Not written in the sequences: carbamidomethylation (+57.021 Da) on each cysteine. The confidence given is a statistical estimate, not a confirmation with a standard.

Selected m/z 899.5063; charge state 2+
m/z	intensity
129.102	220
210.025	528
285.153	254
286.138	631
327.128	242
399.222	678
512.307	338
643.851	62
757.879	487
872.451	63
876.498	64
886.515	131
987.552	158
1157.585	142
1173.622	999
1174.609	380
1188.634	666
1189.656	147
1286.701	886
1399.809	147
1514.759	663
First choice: ADVLILGETGAGKEVVAR - fairly confident
Theoretical neutral mass: 1796.9996 Da; Error: -0.9 ppm; Backbone bonds with an ion: 6 of 17; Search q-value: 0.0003; Precursor neutral mass: 1796.998 Da
Marked peaks: 886.515 y9, 987.552 y10 +T, 1173.622 y12 +GE, 1286.701 y13 +L, 643.851 y13(2+), 286.138 b3 +ADV, 399.222 b4 +L, 512.307 b5 +I

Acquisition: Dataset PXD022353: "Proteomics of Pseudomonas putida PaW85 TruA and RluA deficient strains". The sample was obtained from Pseudomonas putida KT2440. The sample: strain: PaW85 (KT2440 isogenic); material: whole cells; genotype: rluA deletion; medium: M9 glucose + casamino acids; time: mid-log phase. Proteins were subjected to digestion with trypsin. MS/MS acquired on LTQ Orbitrap XL.